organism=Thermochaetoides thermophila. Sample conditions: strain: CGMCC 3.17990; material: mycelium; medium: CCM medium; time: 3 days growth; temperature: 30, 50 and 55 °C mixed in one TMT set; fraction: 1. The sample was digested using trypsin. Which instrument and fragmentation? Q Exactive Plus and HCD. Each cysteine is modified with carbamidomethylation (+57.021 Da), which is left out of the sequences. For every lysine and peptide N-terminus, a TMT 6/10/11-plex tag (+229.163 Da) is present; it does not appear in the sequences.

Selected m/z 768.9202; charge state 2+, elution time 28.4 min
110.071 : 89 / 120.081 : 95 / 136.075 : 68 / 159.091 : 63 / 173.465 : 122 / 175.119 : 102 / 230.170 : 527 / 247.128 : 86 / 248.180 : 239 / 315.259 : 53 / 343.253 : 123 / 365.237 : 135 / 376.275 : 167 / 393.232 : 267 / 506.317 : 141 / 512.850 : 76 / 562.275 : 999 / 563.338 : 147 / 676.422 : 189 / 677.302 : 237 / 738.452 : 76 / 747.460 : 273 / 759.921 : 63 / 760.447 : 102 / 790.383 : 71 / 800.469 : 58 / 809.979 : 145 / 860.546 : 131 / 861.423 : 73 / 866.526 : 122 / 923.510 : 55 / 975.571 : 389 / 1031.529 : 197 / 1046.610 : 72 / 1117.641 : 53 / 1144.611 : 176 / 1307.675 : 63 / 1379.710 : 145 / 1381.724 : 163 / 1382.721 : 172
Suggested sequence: YLGLALN(+0.98)AAMGGR (0.99)
PTMs: deamidation on N7
Elemental formula: C65[13C]4H114N17[15N]O19S
Calculated mass: 1535.8333 Da
Precursor error: -4.8 ppm
Matched intensity: 66%
Backbone bonds with an ion: 10 of 12
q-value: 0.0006
Protein's organism: Chaetomium thermophilum
Observed mass: 1535.826 Da
Stretches of unproven order: M10-G12
Peaks accounted for: 136.075: imm. Y, 175.119: y1, 230.170: whole tag, 365.237: a1, 393.232: b1, 506.317: b2, 562.275: y6, 563.338: b3, 676.422: b4, 677.302: y7, 747.460: b5, 759.921: parent-H2O 2+, 790.383: y8, 860.546: b6, 861.423: y9, 975.571: b7, 1031.529: y11, 1046.610: b8, 1117.641: b9, 1144.611: y12